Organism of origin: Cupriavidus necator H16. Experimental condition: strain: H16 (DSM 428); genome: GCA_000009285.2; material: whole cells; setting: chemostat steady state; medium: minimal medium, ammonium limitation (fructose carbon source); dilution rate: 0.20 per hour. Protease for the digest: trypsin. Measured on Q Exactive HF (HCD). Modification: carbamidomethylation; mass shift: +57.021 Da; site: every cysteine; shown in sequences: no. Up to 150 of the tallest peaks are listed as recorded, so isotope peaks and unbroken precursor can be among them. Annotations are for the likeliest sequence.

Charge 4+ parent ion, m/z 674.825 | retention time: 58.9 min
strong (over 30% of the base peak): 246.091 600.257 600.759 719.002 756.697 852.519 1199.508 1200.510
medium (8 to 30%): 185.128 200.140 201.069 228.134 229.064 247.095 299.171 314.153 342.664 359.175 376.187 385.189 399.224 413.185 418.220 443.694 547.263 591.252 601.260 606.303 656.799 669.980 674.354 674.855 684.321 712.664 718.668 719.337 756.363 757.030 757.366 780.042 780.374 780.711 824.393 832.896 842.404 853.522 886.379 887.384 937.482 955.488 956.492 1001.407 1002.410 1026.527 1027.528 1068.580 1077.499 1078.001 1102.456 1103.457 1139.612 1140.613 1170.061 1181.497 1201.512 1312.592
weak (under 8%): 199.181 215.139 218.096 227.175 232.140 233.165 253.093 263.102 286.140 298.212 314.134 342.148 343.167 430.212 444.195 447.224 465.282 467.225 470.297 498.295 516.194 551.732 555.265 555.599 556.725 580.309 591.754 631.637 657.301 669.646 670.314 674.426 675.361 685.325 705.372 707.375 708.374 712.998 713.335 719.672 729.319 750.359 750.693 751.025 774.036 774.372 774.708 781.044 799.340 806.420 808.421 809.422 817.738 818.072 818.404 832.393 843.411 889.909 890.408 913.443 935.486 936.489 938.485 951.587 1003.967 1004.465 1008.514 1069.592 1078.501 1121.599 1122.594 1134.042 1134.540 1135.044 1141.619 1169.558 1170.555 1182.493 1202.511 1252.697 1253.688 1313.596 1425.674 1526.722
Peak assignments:
m/z 232.14: y2+
m/z 418.22: y3+
m/z 547.26: y4+
m/z 684.32: y5+
m/z 342.66: y5++
m/z 886.38: y7+
m/z 443.69: y7++
m/z 1001.41: y8+
m/z 1102.46: y9+
m/z 551.73: y9++
m/z 1199.51: y10+
m/z 600.26: y10++
m/z 1312.59: y11+
m/z 656.80: y11++
m/z 1425.67: y12+
m/z 1526.72: y13+
m/z 832.39: y14++
m/z 555.27: y14+++
m/z 889.91: y15++
m/z 1003.97: y17++
m/z 669.65: y17+++
m/z 1077.50: y18++
m/z 718.67: y18+++
m/z 1134.04: y19++
m/z 756.36: y19+++
m/z 1169.56: y20++
m/z 780.04: y20+++
m/z 817.74: y21+++
m/z 246.09: b2+
m/z 359.18: b3+
m/z 430.21: b4+
m/z 1181.50: y10-H2O+
m/z 591.25: y10-H2O++
m/z 229.06: b2-NH3+
m/z 342.15: b3-NH3+
m/z 413.19: b4-NH3+
m/z 218.10: a2+
m/z 185.13: internal-LA
m/z 199.18: internal-LI-CO
m/z 200.14: internal-NL-CO
m/z 215.14: internal-TL
m/z 227.18: internal-LI
m/z 228.13: internal-NL
m/z 253.09: internal-DH
m/z 263.10: internal-FD
m/z 298.21: internal-LAL
m/z 299.17: internal-NLA
m/z 314.13: internal-PTD
m/z 376.19: internal-LFD
m/z 447.22: internal-ALFD
m/z 465.28: internal-HTLI
m/z 467.23: internal-LDHT
m/z 516.19: internal-PTDSD
m/z 247.10: b2+ isotope
m/z 343.17: y5++ isotope
m/z 444.20: y7++ isotope
m/z 555.60: y14+++ isotope
m/z 591.75: y10-H2O++ isotope
m/z 600.76: y10++ isotope
m/z 601.26: y10++ 2nd isotope
m/z 657.30: y11++ isotope
m/z 669.98: y17+++ isotope
m/z 670.31: y17+++ 2nd isotope
m/z 685.33: y5+ isotope
m/z 719.00: y18+++ isotope
m/z 719.34: y18+++ 2nd isotope
m/z 719.67: y18+++ 3rd isotope
m/z 756.70: y19+++ isotope
m/z 757.03: y19+++ 2nd isotope
m/z 757.37: y19+++ 3rd isotope
m/z 780.37: y20+++ isotope
m/z 780.71: y20+++ 2nd isotope
m/z 781.04: y20+++ 3rd isotope
m/z 818.07: y21+++ isotope
m/z 818.40: y21+++ 2nd isotope
m/z 832.90: y14++ isotope
m/z 887.38: y7+ isotope
m/z 890.41: y15++ isotope
m/z 1002.41: y8+ isotope
m/z 1004.47: y17++ isotope
m/z 1078.00: y18++ isotope
m/z 1078.50: y18++ 2nd isotope
m/z 1103.46: y9+ isotope
m/z 1134.54: y19++ isotope
m/z 1135.04: y19++ 2nd isotope
m/z 1170.06: y20++ isotope
m/z 1170.56: y20++ 2nd isotope
m/z 1182.49: y10-H2O+ isotope
m/z 1200.51: y10+ isotope
m/z 1201.51: y10+ 2nd isotope
m/z 1202.51: y10+ 3rd isotope
m/z 1313.60: y11+ isotope
Interpretation: MNLALFDLDHTLIPTDSDHEWGR (prob. 99%)
Molecular formula: C119H178N32O38S
Theoretical neutral mass: 2695.2701 Da
Share of listed intensity explained: 71%
Bonds covered: 18 of 22
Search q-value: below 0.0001
From protein: HAD-IB family hydrolase (E6A55_15695, A0AAE6DHA8)
Location: 1-23
Protein's organism: Cupriavidus necator
Residues whose order the peaks leave open: M1-N2, D7-L8, S17-D18, G22-R23
Probably co-isolated: VAVEFALDEATATVACTVR (3+, m/z 675.01): b4+ 399.22, y5+ 606.30, y6+ 705.37, y7+ 806.42